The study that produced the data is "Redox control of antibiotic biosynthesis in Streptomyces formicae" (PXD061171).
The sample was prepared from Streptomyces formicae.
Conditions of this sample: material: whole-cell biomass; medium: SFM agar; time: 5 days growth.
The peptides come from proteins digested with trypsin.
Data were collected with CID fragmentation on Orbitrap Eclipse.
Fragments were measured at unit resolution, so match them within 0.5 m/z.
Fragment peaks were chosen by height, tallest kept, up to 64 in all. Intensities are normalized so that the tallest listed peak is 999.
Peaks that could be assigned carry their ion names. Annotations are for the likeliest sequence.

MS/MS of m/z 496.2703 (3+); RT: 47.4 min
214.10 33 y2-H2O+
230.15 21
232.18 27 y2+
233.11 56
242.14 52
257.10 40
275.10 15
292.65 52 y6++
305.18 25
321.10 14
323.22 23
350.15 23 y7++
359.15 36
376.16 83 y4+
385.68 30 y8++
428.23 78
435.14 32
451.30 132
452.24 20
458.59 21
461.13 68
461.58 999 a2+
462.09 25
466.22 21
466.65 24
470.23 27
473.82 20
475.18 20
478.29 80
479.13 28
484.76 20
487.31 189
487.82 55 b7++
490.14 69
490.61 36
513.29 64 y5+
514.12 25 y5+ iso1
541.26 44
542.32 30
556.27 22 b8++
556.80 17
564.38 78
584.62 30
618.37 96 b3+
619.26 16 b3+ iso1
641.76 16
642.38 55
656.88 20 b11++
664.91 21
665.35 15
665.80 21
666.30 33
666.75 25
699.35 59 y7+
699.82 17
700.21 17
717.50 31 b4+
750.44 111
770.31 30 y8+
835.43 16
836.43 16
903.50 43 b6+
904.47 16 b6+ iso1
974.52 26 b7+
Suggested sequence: [TMTpro]-IAEVADAHGSGR
Estimated confidence: near certain, 99%
Competing matches: nothing close
Share of listed intensity explained: 50%
Source protein: assimilatory sulfite reductase (ferredoxin) (KY5_6347c, A0A291QIU5)
Protein positions: 375-386
Protein's organism: Streptomyces formicae
Order not fixed by the main ion series: I1-E3, G9-S10